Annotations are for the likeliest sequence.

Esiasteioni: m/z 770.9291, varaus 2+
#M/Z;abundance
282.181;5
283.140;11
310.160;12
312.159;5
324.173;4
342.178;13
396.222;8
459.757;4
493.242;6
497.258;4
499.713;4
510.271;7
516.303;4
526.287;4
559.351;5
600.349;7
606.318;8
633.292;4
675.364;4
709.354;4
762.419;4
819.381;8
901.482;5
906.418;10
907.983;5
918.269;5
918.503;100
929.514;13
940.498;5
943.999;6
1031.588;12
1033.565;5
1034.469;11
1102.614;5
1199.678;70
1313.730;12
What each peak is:
282.18 → int PAI
283.14 → int NPA
324.17 → b3-H2O
342.18 → b3
459.76 → y8++
493.24 → b5-NH3
510.27 → b5
516.30 → y9++
559.35 → y5
600.35 → y11++
606.32 → b6-NH3
762.42 → parent-NH3++
901.48 → y8-NH3
918.50 → y8
1031.59 → y9
1102.61 → y10
1199.68 → y11
1313.73 → y12
Ranking:
#1 NLNPAIPFDTLGIR | 90%
Mods: none; Molecular formula: C70H113N19O20; Theoretical neutral mass: 1539.8409 Da; Mass error: +1.8 ppm; Intensity explained: 71%; Bonds covered: 6 of 13; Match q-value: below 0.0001; Measured neutral mass: 1539.844 Da; Order taken from the database: N1-L2, P7-D9, T10-R14

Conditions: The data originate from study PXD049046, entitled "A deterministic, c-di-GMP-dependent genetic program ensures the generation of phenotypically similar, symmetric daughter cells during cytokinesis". The sample was sourced from Myxococcus xanthus. Cells with biotin 100 µM and cephalexin 35 µg/ml for 4 h; RIPA lysis, streptavidin bead enrichment, on-bead trypsin digest, C18 desalting; nanoLC C18 40 min gradient, Orbitrap Exploris 480, data-dependent acquisition. Digestion: trypsin. MS/MS on Orbitrap Exploris 480, fragmentation by HCD.